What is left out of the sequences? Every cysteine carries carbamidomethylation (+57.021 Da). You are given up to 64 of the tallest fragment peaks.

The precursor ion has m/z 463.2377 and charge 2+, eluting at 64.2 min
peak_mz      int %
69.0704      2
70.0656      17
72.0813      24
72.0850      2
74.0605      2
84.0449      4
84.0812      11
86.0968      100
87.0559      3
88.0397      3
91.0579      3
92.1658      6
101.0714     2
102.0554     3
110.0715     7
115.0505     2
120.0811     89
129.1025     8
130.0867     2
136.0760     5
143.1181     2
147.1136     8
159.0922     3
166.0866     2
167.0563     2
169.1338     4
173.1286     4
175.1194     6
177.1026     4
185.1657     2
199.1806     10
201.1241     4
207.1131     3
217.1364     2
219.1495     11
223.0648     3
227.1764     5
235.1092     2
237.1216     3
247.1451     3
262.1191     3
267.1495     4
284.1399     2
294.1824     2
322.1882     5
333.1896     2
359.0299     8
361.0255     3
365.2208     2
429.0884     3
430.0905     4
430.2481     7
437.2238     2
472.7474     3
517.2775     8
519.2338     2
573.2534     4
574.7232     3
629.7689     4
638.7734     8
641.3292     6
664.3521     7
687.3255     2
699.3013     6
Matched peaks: [(70.0656, "imm(P)"), (84.0812, "imm(K-17)"), (87.0559, "a2"), (115.0505, "b2"), (120.0811, "imm(F)"), (129.1025, "y1-18"), (130.0867, "y1-17"), (147.1136, "y1"), (159.0922, "imm(W)"), (262.1191, "b3"), (333.1896, "y2"), (430.2481, "y3"), (517.2775, "y4"), (664.3521, "y5")]
Sequences that fit:
* GGFFSPWK [0.99]
Theoretical neutral mass: 924.4494 Da | Precursor mass error: +12.4 ppm | Share of listed intensity explained: 36% | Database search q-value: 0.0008 | Order not fixed by the main ion series: none

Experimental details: Origin (species): Mus musculus. Sample details: material: brain tryptic digest; dose: 100 ng peptide injected. Proteins were proteolysed with trypsin. Instrument used: Q Exactive. Fragmentation used: HCD.